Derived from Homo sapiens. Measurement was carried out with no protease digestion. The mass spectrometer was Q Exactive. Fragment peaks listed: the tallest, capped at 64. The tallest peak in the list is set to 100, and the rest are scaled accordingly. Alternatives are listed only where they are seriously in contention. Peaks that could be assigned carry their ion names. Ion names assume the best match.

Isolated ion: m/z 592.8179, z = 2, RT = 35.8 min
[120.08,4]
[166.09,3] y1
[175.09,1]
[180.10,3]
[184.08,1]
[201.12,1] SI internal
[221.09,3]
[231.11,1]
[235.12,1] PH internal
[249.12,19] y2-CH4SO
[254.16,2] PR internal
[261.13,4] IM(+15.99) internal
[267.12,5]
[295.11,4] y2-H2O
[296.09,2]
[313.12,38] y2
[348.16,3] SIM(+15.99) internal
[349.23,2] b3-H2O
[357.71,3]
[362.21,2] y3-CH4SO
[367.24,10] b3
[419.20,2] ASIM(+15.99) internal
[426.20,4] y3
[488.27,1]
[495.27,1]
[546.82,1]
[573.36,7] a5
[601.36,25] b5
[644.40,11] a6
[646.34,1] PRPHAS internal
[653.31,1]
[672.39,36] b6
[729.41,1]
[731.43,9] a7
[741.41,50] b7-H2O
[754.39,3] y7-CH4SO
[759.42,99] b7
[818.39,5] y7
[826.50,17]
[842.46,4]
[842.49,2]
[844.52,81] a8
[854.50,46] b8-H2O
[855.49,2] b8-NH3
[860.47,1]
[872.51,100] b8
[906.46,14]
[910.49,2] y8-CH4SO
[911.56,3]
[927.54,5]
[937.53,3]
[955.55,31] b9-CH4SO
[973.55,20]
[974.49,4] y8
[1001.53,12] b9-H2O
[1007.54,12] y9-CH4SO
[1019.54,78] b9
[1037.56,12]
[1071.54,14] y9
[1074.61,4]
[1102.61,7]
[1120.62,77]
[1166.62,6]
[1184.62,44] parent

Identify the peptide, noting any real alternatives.
LPRPHASIM(+15.99)F
Confidence: 0.99

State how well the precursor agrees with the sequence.
Error +3.4 ppm vs. calculated m/z 592.8159.

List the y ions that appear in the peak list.
y1, y2, y3, y7, y8 and y9.

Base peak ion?
You are looking at b8 at m/z 872.51, which corresponds to the first 8 residues (LPRPHASI), charge 1+.